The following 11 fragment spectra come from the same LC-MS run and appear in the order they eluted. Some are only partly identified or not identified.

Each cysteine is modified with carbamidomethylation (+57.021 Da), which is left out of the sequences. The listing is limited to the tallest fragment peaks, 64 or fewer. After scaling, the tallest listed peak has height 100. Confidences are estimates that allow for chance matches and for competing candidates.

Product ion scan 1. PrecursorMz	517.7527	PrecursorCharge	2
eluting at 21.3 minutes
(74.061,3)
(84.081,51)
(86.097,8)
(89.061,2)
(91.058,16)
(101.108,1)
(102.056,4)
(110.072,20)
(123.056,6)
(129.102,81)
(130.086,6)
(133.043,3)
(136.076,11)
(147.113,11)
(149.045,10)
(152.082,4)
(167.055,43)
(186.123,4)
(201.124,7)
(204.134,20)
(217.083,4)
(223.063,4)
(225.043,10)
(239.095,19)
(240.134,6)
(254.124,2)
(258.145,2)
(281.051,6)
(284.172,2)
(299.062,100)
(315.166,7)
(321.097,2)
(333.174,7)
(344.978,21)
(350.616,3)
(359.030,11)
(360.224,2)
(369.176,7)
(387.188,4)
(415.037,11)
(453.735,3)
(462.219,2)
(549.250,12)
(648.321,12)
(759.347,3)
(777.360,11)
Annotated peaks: 147.113 y1 +K; 648.321 y5; 777.360 y6 +E; 258.145 b2 +KE; 387.188 b3 +E; 759.347 b6 +K[+27.9949]SE; 129.102 y1-H2O; 130.086 y1-NH3; 240.134 b2-H2O; 369.176 b3-H2O; 101.108 a1; 84.081 immonium K-NH3; 102.056 immonium E
Interpretation: KEEK[+27.9949]SEEK - less likely, 20%; KEEKS[+27.9949]EEK - less likely, 10%

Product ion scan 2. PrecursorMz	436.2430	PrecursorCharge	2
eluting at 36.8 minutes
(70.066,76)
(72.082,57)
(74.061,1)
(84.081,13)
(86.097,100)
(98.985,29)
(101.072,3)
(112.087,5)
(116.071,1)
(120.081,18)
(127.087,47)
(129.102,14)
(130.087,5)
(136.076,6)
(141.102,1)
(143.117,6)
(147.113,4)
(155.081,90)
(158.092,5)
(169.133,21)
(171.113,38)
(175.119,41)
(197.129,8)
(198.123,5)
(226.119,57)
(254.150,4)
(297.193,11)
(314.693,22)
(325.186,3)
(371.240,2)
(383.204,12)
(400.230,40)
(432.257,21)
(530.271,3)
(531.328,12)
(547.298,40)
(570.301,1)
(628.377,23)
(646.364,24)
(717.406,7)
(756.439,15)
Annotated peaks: 175.119 y1 +R; 400.230 y3 +PQ; 547.298 y4 +F; 646.364 y5 +V; 717.406 y6 +A; 155.081 b2 +[+26.0157]-AG; 226.119 b3 +A; 325.186 b4 +V; 158.092 y1-NH3; 383.204 y3-NH3; 530.271 y4-NH3; 127.087 a2; 198.123 a3; 297.193 a4; 143.117 int. AV-CO; 171.113 int. AV; 70.066 immonium P; 72.082 immonium V; 101.072 immonium Q; 112.087 immonium R-NH3; 120.081 immonium F
Interpretation: [+26.0157]-AGAVFPQR - highly likely, 85%
Mods: an acetaldehyde adduct on the N-terminus
Order not fixed by the main ion series: A1-G2, P6-Q7

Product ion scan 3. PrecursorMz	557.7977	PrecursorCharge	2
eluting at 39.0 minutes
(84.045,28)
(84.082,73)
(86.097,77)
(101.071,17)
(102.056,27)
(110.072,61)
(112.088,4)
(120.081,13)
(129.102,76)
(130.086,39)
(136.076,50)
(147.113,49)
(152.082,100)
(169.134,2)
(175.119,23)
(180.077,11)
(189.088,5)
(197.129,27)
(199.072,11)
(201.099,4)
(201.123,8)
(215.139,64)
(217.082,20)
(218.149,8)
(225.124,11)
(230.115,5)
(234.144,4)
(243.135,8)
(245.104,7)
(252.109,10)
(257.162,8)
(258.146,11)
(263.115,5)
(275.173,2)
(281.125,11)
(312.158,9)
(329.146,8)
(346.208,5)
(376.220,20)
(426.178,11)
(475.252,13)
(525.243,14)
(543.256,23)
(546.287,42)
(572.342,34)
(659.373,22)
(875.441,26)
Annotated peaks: 147.113 y1 +K; 275.173 y2 +Q; 376.220 y3 +T; 572.342 y5 +PV; 180.077 b1 +[+42.0106]-H; 281.125 b2 +T; 543.256 b4 +YV; 129.102 y1-H2O; 130.086 y1-NH3; 257.162 y2-H2O; 258.146 y2-NH3; 263.115 b2-H2O; 426.178 b3-H2O; 525.243 b4-H2O; 152.082 a1; 84.045 immonium Q-NH3; 84.082 immonium K-NH3; 101.071 immonium Q; 110.072 immonium H; 136.076 immonium Y
Interpretation: [+42.0106]-HTYVPVTQK - highly likely, 85%
Mods: acetylation on the N-terminus
Order not fixed by the main ion series: Y3-V4, P5-V6

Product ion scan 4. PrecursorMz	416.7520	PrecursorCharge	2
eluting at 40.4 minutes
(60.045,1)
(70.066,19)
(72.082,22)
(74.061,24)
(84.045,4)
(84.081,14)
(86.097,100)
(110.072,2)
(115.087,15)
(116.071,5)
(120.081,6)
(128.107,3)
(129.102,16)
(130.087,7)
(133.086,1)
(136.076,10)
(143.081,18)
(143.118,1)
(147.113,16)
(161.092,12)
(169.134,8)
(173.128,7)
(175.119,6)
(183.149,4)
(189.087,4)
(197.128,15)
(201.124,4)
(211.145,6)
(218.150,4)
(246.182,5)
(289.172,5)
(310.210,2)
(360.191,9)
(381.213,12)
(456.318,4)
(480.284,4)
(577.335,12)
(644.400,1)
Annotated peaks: 147.113 y1 +K; 218.150 y2 +A; 381.213 y3 +Y; 480.284 y4 +V; 577.335 y5 +P; 289.172 y5++; 143.081 b2 +AA; 129.102 y1-H2O; 130.087 y1-NH3; 201.124 y2-NH3; 115.087 a2; 169.134 int. PV-CO; 183.149 int. LP-CO; 197.128 int. PV; 211.145 int. LP; 310.210 int. LPV; 360.191 int. PVY; 70.066 immonium P; 72.082 immonium V; 84.081 immonium K-NH3; 86.097 immonium L/I; 136.076 immonium Y
Interpretation: AALPVYAK - almost certain, 99%
Mods: none
Termini: one end was not made by the enzyme
Order not fixed by the main ion series: none

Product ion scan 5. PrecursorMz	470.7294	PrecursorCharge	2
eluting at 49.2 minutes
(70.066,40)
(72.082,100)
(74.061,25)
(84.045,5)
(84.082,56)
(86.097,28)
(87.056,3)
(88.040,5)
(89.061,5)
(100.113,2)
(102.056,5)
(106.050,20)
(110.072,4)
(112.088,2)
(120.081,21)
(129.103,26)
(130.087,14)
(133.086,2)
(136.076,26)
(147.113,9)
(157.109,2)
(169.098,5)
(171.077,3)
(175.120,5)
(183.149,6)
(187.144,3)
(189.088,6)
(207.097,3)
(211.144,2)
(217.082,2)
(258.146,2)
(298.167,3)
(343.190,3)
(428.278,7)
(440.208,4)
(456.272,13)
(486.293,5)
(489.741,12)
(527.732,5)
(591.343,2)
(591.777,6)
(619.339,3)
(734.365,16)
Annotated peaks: 106.050 y1 +S; 207.097 y2 +T; 343.190 b2 +RW; 456.272 b3 +I; 619.339 b4 +Y; 734.365 b5 +D; 88.040 y1-H2O; 189.088 y2-H2O; 428.278 a3; 591.343 a4; 74.061 immonium T; 86.097 immonium L/I; 112.088 immonium R-NH3; 136.076 immonium Y
Interpretation: RWIYDTS - almost certain, 98%
Mods: none
Termini: one end was not made by the enzyme
Order not fixed by the main ion series: R1-W2

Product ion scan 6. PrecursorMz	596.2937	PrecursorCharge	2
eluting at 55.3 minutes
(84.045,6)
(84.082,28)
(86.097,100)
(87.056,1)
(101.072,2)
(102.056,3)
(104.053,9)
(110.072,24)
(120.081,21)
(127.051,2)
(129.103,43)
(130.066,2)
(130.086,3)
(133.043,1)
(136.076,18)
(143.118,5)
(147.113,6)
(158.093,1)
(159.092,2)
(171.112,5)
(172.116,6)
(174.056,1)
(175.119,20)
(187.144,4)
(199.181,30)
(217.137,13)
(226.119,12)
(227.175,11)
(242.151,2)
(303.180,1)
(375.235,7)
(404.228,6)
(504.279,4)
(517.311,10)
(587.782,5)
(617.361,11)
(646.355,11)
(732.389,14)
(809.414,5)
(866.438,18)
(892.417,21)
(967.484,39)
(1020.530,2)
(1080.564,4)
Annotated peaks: 175.119 y1 +R; 375.235 y3 +SI; 504.279 y4 +E; 617.361 y5 +L; 732.389 y6 +D; 892.417 y7 +C; 158.093 y1-NH3; 587.782 precursor-NH3++; 84.045 immonium E-H2O; 84.082 immonium K-NH3; 86.097 immonium L/I; 87.056 immonium N; 102.056 immonium E; 133.043 immonium C(cam)
Interpretation: GNKCDLESIR - almost certain, 99%
Mods: only the fixed ones
Termini: one end was not made by the enzyme
Order not fixed by the main ion series: G1-K3, S8-I9

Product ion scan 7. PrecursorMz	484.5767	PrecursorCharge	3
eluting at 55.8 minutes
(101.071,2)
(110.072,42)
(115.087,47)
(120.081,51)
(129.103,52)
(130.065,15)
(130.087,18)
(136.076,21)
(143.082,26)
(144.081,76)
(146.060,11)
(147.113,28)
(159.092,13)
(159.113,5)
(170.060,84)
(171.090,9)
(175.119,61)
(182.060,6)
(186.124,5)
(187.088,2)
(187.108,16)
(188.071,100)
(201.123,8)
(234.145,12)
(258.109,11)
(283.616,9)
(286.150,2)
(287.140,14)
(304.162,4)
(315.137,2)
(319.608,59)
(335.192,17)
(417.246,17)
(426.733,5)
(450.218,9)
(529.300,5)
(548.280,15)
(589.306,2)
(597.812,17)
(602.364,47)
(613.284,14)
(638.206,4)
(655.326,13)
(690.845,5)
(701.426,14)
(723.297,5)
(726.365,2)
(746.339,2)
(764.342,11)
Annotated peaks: 175.119 y1 +R; 304.162 y2 +E; 417.246 y3 +I; 602.364 y5 +GK; 701.426 y6 +V; 548.280 y10++; 597.812 y11++ +V; 655.326 y12++ +D; 690.845 y13++ +A; 143.082 b2 +AA; 258.109 b3 +D; 638.206 b7; 286.150 y2-H2O; 115.087 a2; 726.365 precursor++
Interpretation: AADVGADLVGKIER and a calcium ion in place of two protons (+37.947 Da), position not fixed by the fragments - highly likely, 90%
From protein: Pyrophosphate-energized vacuolar membrane proton pump 1 (AVP1, P31414)
Location: 255-268

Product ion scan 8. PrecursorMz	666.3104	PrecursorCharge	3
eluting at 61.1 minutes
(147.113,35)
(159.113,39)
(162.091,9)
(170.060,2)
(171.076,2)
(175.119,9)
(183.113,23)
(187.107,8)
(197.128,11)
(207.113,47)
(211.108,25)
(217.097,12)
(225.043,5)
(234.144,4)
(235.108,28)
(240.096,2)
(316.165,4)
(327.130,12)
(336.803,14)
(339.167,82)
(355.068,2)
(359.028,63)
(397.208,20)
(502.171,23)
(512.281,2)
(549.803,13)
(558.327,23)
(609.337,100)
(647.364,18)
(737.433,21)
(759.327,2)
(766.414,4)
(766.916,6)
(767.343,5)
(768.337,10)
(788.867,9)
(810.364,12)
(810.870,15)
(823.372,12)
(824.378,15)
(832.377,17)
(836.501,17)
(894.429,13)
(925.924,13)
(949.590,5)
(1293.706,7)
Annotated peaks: 147.113 y1 +K; 788.867 y15++; 832.377 y16++ +S; 235.108 b2 +FS; 925.924 b18++; 823.372 y16-H2O++; 217.097 b2-H2O; 316.165 b3-H2O; 207.113 a2
Interpretation: FSVSGEGEGDATYGKLTLK plus a calcium ion in place of two protons (+37.947 Da), site not determined - about even, 40%

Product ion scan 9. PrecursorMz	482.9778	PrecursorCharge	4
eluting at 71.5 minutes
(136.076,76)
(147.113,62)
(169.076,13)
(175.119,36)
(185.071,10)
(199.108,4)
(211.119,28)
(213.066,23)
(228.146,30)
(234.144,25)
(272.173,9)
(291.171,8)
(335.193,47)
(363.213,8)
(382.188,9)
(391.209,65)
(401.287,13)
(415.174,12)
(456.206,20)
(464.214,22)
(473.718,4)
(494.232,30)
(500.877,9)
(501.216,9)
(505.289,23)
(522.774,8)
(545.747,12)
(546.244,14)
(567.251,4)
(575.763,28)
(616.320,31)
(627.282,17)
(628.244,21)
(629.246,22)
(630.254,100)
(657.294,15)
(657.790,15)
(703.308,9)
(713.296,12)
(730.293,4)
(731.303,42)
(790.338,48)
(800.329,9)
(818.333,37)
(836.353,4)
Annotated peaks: 175.119 y1 +R; 401.287 y3 +LL; 494.232 y8++; 575.763 y9++ +Y; 657.294 y10++ +Y; 228.146 b2 +AR; 391.209 b3 +Y; 616.320 b5 +PQ; 567.251 y9-NH3++; 211.119 b2-NH3; 363.213 a3; 136.076 immonium Y; 657.790 y10++ iso1
Interpretation: ARYPQYYAGYQELLR plus a calcium ion in place of two protons (+37.947 Da), site not determined - highly likely, 90%

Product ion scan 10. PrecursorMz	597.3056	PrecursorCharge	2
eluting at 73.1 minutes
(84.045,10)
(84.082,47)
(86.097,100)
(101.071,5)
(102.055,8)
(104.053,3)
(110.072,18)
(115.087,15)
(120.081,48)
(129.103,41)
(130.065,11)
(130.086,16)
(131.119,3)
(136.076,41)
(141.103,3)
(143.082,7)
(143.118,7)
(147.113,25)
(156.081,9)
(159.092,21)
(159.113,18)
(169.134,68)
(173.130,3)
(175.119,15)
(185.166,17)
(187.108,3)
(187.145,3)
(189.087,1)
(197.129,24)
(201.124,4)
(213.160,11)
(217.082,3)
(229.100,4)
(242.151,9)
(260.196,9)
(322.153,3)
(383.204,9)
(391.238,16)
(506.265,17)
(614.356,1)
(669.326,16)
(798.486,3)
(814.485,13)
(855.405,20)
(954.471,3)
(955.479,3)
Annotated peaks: 147.113 y1 +K; 260.196 y2 +L; 391.238 y3 +M; 506.265 y4 +N[+0.9840]; 669.326 y5 +Y; 855.405 y6 +W; 954.471 y7 +V; 143.082 b2 +AA; 129.103 y1-H2O; 130.086 y1-NH3; 115.087 a2; 169.134 int. PV-CO; 197.129 int. PV; 383.204 int. PVW; 84.082 immonium K-NH3; 86.097 immonium L/I; 104.053 immonium M; 136.076 immonium Y; 159.092 immonium W; 955.479 y7 iso1
Interpretation: AAPVWYN[+0.9840]MLK - almost certain, 99%
Mods: deamidation on N7
Order not fixed by the main ion series: none

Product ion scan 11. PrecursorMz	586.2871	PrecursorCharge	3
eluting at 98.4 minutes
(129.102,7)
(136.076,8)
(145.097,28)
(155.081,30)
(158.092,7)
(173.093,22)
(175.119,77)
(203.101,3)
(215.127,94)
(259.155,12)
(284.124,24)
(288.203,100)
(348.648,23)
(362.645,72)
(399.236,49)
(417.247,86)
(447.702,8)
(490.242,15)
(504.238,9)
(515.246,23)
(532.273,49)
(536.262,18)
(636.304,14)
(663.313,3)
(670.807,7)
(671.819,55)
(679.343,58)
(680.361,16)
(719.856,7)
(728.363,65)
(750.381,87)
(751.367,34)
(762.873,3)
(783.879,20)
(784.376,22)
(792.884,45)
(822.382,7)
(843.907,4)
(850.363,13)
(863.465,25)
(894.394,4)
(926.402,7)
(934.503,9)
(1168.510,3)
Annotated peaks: 175.119 y1 +R; 288.203 y2 +I; 417.247 y3 +E; 532.273 y4 +D; 679.343 y5 +F; 750.381 y6 +A; 863.465 y7 +L; 934.503 y8 +A; 636.304 y11++ +AE[+37.9469]V; 671.819 y12++ +A; 728.363 y13++ +I; 792.884 y14++ +E; 173.093 b2 +AT; 894.394 b9; 158.092 y1-NH3; 399.236 y3-H2O; 515.246 y4-NH3; 663.313 y12-NH3++; 719.856 y13-NH3++; 783.879 y14-H2O++; 784.376 y14-NH3++; 155.081 b2-H2O; 284.124 b3-H2O; 145.097 a2
Interpretation: ATEIAAEVALAFDEIR with a calcium ion in place of two protons (+37.947 Da); the site is not settled - highly likely, 90%

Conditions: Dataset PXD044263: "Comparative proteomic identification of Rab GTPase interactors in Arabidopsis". Organism of origin: Arabidopsis thaliana. Recorded for this sample: strain: Col-0; material: roots; treatment: naphthyl acetic acid; dose: 5 µM; time: 3 days after treatment (17 days growth); medium: 0.3x Murashige and Skoog, 1% sucrose, liquid; extract: anti-GFP co-immunoprecipitation of crosslinked microsomes. The protease here was trypsin. MS instrument: Q Exactive.